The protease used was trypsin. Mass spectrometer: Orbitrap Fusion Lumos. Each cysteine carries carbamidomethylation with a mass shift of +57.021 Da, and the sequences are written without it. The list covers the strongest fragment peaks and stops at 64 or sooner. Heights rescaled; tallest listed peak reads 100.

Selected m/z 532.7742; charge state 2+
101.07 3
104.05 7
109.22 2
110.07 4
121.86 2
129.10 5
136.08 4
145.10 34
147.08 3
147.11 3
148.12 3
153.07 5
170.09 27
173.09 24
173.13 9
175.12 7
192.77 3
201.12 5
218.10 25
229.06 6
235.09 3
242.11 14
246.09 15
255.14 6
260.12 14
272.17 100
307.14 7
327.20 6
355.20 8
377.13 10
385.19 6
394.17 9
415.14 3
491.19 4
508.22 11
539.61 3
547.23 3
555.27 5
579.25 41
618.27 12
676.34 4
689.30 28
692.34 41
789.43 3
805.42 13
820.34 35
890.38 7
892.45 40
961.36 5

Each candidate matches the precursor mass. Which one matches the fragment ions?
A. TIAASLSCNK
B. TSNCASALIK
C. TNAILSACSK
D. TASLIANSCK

The answer is D, TASLIANSCK. Matched b and y ions by option: 2 for A, 1 for B, 2 for C and 10 for D.

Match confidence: 99%
Marked peaks: 129.10: y1-H2O, 145.10: a2, 147.11: y1, 173.09: b2, 173.13: int(SL-CO), 201.12: int(SL), 242.11: b3-H2O, 260.12: b3, 307.14: y2, 355.20: b4-H2O, 394.17: y3, 491.19: y4-NH3, 508.22: y4, 579.25: y5, 692.34: y6, 805.42: y7, 892.45: y8